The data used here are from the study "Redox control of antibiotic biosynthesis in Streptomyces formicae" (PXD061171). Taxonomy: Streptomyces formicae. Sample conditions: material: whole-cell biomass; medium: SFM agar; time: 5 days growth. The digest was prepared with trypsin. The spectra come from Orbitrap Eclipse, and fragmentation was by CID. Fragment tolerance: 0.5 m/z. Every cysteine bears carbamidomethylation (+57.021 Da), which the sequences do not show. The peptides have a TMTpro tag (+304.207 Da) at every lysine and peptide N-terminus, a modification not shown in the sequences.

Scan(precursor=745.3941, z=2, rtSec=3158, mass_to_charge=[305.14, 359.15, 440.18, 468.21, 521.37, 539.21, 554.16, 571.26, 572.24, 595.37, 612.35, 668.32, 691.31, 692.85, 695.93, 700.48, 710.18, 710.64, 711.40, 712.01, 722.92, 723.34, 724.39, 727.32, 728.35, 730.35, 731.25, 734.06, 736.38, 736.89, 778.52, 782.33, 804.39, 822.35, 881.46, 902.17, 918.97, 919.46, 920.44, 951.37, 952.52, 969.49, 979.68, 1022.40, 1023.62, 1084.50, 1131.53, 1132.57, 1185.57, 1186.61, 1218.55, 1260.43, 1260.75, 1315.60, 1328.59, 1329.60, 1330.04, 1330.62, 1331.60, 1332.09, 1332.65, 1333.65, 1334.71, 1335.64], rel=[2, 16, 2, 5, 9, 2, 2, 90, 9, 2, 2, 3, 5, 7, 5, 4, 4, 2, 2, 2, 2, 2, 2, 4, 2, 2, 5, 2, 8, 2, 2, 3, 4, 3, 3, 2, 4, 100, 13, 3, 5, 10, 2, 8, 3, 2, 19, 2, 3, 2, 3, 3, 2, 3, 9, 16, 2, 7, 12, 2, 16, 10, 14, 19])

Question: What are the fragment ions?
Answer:
| m/z | ion |
|---|---|
| 359.15 | y3 +SPR |
| 571.26 | y5 +PD |
| 969.49 | y9 |
| 521.37 | b2 +TD |
| 691.31 | b4 +AV |
| 804.39 | b5 +L |
| 919.46 | b6 +D |
| 1131.53 | b8 +PD |
| 1218.55 | b9 +S |
| 1315.60 | b10 +P |
| 668.32 | y6-H2O |
| 782.33 | y7-NH3 |
| 881.46 | y8-NH3 |
| 951.37 | y9-H2O |
| 952.52 | y9-NH3 |
| 736.38 | parent-H2O 2+ |
| 572.24 | y5 M+1 |
| 920.44 | b6 M+1 |
| 1132.57 | b8 M+1 |

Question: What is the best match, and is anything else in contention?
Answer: TDAVLDPDSPR
Est. probability: 0.99